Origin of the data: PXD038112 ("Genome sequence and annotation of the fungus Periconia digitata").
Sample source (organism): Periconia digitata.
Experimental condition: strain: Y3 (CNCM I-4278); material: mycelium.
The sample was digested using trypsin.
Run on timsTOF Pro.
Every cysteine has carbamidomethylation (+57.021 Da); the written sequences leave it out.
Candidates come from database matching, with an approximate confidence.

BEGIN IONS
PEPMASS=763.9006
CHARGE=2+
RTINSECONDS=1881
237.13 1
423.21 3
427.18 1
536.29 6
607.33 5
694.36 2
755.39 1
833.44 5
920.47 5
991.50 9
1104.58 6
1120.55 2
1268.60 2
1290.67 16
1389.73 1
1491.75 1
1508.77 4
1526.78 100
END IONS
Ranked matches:
* HVWLASPEAEFLK, probability 99%
Calculated mass: 1525.7929 Da | Precursor mass error: -4.1 ppm | Cleavages seen: 9 of 12 | Source protein: NAD(P)-binding protein (PDIGIT_LOCUS2719, A0A9W4XR56) | Location: 248-260 | Species: Periconia digitata | Precursor neutral mass: 1525.787 Da | Cleavage: one end was not made by the enzyme
Fragment annotation:
precursor: 1526.78
y11: 1290.67
b9: 991.50
y10: 1104.58
b4: 536.29
b8: 920.47
y7: 833.44
b5: 607.33
b3: 423.21
b6: 694.36
b10: 1120.55
precursor-NH3++: 755.39
b2: 237.13
y12: 1389.73